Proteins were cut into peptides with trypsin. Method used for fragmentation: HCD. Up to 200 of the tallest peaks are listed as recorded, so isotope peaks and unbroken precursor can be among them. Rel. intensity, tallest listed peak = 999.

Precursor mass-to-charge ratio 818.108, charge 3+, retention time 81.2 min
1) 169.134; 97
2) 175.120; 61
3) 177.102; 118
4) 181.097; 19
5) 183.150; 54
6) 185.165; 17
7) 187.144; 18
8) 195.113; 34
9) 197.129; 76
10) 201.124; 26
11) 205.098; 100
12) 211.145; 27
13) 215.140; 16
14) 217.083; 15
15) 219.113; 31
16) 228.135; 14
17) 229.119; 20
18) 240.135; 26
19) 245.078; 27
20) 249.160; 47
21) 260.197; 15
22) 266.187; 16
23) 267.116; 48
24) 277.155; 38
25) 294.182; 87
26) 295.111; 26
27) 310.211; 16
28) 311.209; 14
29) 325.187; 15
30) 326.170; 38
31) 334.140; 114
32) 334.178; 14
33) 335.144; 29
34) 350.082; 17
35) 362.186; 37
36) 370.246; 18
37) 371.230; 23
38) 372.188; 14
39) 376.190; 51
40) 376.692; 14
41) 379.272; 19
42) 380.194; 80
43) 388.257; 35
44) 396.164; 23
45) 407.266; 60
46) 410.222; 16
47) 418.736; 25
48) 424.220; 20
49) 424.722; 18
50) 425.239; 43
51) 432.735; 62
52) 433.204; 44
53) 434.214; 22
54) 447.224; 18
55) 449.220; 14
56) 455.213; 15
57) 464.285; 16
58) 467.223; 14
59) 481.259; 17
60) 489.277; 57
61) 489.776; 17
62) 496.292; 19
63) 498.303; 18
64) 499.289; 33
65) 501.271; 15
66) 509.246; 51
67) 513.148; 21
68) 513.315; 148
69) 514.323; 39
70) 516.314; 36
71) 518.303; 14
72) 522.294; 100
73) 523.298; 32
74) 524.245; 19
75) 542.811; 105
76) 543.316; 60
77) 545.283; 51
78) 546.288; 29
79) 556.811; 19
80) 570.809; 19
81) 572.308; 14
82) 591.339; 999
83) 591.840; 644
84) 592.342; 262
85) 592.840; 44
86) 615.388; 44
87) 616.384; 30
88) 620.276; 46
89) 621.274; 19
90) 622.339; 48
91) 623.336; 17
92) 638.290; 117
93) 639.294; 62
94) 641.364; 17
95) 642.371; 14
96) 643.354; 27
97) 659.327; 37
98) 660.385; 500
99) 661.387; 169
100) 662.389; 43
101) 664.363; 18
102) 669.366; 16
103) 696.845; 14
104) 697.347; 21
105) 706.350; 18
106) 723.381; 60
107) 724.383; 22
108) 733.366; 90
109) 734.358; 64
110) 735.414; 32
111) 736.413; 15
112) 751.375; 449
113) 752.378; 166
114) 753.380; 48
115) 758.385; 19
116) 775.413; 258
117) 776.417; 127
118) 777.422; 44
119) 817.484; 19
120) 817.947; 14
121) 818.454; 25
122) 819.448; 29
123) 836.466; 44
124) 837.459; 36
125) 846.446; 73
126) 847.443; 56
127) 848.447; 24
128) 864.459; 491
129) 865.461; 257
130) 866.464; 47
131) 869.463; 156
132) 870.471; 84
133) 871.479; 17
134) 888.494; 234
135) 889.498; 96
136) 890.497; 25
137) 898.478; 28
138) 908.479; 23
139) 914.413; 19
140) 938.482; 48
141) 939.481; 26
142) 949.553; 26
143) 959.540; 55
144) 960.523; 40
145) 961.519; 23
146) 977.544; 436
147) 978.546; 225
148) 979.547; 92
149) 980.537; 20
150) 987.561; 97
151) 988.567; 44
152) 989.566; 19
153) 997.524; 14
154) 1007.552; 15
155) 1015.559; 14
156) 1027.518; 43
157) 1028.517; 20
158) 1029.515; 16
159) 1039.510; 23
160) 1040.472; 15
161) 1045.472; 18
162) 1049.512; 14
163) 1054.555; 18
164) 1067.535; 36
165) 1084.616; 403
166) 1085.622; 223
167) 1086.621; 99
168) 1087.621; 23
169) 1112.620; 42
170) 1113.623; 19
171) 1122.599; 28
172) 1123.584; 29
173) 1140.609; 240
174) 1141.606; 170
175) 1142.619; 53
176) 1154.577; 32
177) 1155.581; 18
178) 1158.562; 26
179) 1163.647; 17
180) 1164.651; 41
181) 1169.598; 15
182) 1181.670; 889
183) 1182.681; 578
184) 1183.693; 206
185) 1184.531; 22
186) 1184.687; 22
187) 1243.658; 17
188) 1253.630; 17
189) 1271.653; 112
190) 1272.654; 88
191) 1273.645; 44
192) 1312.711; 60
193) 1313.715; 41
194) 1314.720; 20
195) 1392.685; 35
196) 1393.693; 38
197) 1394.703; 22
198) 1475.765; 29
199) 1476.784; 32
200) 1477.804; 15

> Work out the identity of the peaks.
- 591.34: y11 2+
- 1181.67: y11
- 591.84: y11 2+ isotope
- 1182.68: y11 isotope
- 660.39: y6
- 864.46: b8
- 751.38: b7
- 977.54: b9
- 1084.62: y10
- 592.34: y11 2+ 2nd isotope
- 775.41: y7
- 865.46: b8 isotope
- 1140.61: b10
- 888.49: y8
- 978.55: b9 isotope
- 1085.62: y10 isotope
- 1183.69: y11 2nd isotope
- 1141.61: b10 isotope
- 661.39: y6 isotope
- 752.38: b7 isotope
- 513.32: y5
- 776.42: y7 isotope
- 638.29: b6
- 1271.65: b11
- 542.81: y10 2+
- 522.29: int PPVLD
- 1086.62: y10 2nd isotope
- 987.56: y9
- 169.13: int PV-CO
- 889.50: y8 isotope
- 979.55: b9 2nd isotope
- 1272.65: b11 isotope
- 294.18: int PPV
- 380.19: b3
- 197.13: int PV
- 846.45: b8-H2O
- 639.29: b6 isotope
- 432.74: b8 2+
- 175.12: y1
- 723.38: a7
- 543.32: y10 2+ isotope
- 407.27: int PPVL
- 1312.71: y12
- 489.28: b9 2+
- 847.44: b8-H2O isotope
- 959.54: b9-H2O
- 1142.62: b10 2nd isotope
- 376.19: b7 2+
- 267.12: int YM-CO
- 753.38: b7 2nd isotope
- 249.16: int IY-CO
- 866.46: b8 2nd isotope
- 620.28: b6-H2O
- 592.84: y11 2+ 3rd isotope
- 836.47: a8
- 988.57: y9 isotope
- 777.42: y7 2nd isotope
- 425.24: int PVLD
- 662.39: y6 2nd isotope
- 1164.65: y11-NH3
- 1313.72: y12 isotope
- 960.52: b9-NH3
- 514.32: y5 isotope
- 277.16: int IY
- 362.19: b3-H2O
- 195.11: int PP
- 523.30: int PPVLD isotope
- 1475.77: y13
- 1123.58: b10-NH3
- 1122.60: b10-H2O
- 643.35: y6-NH3
- 295.11: int YM
- 240.14: int PAA
- 201.12: int LD-CO
- 949.55: a9
- 890.50: y8 2nd isotope
- 848.45: b8-H2O 2nd isotope
- 961.52: b9-NH3 isotope
- 396.16: int HSGN
- 1087.62: y10 3rd isotope
- 724.38: a7 isotope
- 1184.69: y11 3rd isotope
- 424.22: b8-NH3 2+
- 229.12: int LD
- 1314.72: y12 2nd isotope
- 621.27: b6-H2O isotope
- 496.29: y5-NH3
- 524.25: b5
- 570.81: b10 2+
- 758.39: y7-NH3
- 989.57: y9 2nd isotope
- 1054.56: b19 2+
- 424.72: b8-NH3 2+ isotope
- 1243.66: a11
- 489.78: b9 2+ isotope
- 1253.63: b11-H2O
- 215.14: a2
- 669.37: int PPVLDF
- 310.21: int PVL
- 376.69: b7 2+ isotope
- 467.22: b4
- 449.22: b4-H2O
- 572.31: int PVLDF
- 372.19: int SGNL
- 228.14: int NL

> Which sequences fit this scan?
EIHSGNLIIYMPPVLDFPAAVR
Confidence: confident

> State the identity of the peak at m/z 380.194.
Ion b3 is the peak at m/z 380.194: the first 3 residues (EIH), charge 1+.